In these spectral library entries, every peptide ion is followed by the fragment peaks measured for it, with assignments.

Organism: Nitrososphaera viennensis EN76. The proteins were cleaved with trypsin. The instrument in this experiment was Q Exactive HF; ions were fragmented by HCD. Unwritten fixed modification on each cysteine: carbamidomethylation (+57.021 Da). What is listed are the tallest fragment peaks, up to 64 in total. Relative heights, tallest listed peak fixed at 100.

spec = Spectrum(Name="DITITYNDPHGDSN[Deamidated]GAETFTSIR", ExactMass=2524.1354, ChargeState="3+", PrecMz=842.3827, Mz=[136.0753, 138.0909, 175.1186, 187.1434, 201.1228, 207.1238, 215.1383, 229.1173, 235.1182, 237.1225, 265.1179, 298.1749, 312.1544, 316.1860, 330.1648, 343.1989, 375.2337, 397.2429, 415.0582, 425.2386, 443.2476, 494.1872, 530.2465, 544.2941, 609.2282, 704.3885, 724.3973, 743.3203, 746.3430, 746.8356, 751.8273, 786.3546, 794.8691, 795.3621, 807.3627, 853.3679, 853.4592, 909.8941, 924.4760, 981.4969, 991.4328, 1032.9481, 1033.4420, 1041.4532, 1041.9530, 1059.4781, 1089.9948, 1096.5309, 1098.4980, 1102.3958, 1111.4894, 1140.5085, 1149.0171, 1183.5571, 1299.5807, 1354.6158, 1355.6083, 1492.6809, 1493.6633, 1589.7271, 1947.5736, 2259.2065, 2296.5273, 2594.8467], h=[10.8, 7.5, 9.3, 37.5, 100.0, 6.0, 13.6, 37.0, 16.7, 7.1, 6.9, 5.7, 43.6, 10.0, 40.3, 3.6, 4.6, 4.2, 3.8, 21.0, 3.5, 5.4, 4.1, 6.2, 5.4, 3.4, 9.3, 3.5, 4.3, 22.0, 14.5, 17.0, 7.4, 79.6, 4.2, 3.4, 3.6, 17.0, 5.9, 24.8, 29.6, 5.8, 9.7, 7.4, 72.6, 3.5, 8.2, 9.1, 15.2, 4.8, 3.9, 5.7, 20.7, 16.4, 4.3, 5.3, 27.0, 4.8, 7.8, 15.8, 3.4, 3.7, 3.5, 4.1], assignment=["Imm-Y", "", "y1", "IT-28 internal", "a2", "PH-28 internal", "IT internal", "b2", "PH internal", "TY-28 internal", "TY internal", "TIT-18 internal", "b3-18", "TIT internal", "b3", "", "y3", "", "", "b4-18", "b4", "TYND internal", "", "b5", "PHGDSN[Deamidated] internal", "", "y6", "", "", "y14(2+)", "", "y15-18(2+)", "", "y15(2+)", "", "", "", "y17(2+)", "y8", "y9", "y18(2+)", "y19-18(2+)", "y19-17(2+)", "", "y19(2+)", "", "", "y10", "y20(2+)", "", "", "y21-17(2+)", "y21(2+)", "y11", "", "", "y13", "", "", "y15", "", "", "", ""])
Conf.: 0.99